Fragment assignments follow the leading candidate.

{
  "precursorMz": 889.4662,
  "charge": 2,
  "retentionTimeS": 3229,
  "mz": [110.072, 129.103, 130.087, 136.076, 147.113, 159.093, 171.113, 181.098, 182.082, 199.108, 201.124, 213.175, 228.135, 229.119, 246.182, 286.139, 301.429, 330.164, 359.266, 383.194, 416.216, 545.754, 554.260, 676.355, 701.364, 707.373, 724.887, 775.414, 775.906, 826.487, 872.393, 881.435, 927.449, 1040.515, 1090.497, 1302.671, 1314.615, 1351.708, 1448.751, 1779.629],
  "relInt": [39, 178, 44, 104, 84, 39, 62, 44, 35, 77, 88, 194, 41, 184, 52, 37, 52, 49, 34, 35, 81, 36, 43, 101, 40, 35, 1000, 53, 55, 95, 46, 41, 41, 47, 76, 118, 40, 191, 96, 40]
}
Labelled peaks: 129.103 -> y1-H2O, 130.087 -> y1-NH3, 136.076 -> Y immonium, 147.113 -> y1, 171.113 -> TP-CO internal, 181.098 -> TP-H2O internal, 199.108 -> TP internal, 201.124 -> a2, 229.119 -> b2, 246.182 -> y2, 286.139 -> PST internal, 330.164 -> b3, 359.266 -> y3, 383.194 -> TPPS internal, 416.216 -> QSTV internal, 676.355 -> y12++, 724.887 -> y13++, 775.414 -> y14++, 927.449 -> b9, 1351.708 -> y12, 1448.751 -> y13
Putative IDs: {"VETPPSTQSTVEYLVK": "90%"}
Modified residues: none
Calculated mass: 1776.9145 Da
Explained intensity: 70%
Taxon: Danio rerio
Stretches of unproven order: V1-E2, P5-S9, T10-Y13

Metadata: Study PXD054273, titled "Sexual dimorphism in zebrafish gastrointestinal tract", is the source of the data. Organism(s): Danio rerio. Experimental condition: material: gastrointestinal tract. Proteins were proteolysed with trypsin. Peptides were fragmented with HCD and the spectra were recorded on Q Exactive HF.